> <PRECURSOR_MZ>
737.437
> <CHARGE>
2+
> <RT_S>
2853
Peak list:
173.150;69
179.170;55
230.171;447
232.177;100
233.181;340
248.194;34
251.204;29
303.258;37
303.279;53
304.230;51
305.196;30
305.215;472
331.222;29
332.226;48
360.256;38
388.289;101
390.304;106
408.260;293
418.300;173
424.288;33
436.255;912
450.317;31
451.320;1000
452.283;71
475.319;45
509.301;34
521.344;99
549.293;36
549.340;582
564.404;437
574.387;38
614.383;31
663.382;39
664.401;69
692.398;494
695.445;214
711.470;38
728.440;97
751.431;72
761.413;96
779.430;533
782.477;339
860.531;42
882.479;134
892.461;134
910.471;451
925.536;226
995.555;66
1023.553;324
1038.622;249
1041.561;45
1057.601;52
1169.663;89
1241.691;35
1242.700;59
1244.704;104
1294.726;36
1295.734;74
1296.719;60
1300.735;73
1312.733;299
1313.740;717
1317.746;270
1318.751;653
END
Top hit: [TMTpro]-MLE[Methyl]AM[Oxidation]IK[TMTpro]
Est. probability: 90%
Next best: none in contention
Elemental formula: C53[13C]14H118N10[15N]4O17S2
Calculated monoisotopic mass: 1472.8592 Da
Matched intensity: 52%
Cleavages seen: 5 of 6
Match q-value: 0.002
Neutral mass: 1472.859 Da
Peak identities: 451.320 -> y1+ | 564.404 -> y2+ | 782.477 -> y4+ | 925.536 -> y5+ | 1038.622 -> y6+ | 436.255 -> b1+ | 549.340 -> b2+ | 692.398 -> b3+ | 910.471 -> b5+ | 1023.553 -> b6+ | 892.461 -> b5-H2O+ | 408.260 -> a1+ | 521.344 -> a2+ | 664.401 -> a3+ | 882.479 -> a5+ | 995.555 -> a6+ | 305.215 -> cleaved tag

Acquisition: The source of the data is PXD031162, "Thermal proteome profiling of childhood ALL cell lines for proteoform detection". The sample was obtained from Homo sapiens. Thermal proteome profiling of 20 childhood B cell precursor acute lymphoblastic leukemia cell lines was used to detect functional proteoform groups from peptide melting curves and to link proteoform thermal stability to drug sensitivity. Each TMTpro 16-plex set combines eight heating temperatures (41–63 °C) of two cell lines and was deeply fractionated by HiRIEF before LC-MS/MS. Conditions of this sample: material: cells; health: childhood B cell precursor acute lymphoblastic leukemia; extract: soluble protein after heat treatment; fraction: 56. Protease: trypsin. Setup: Q Exactive HF, HCD.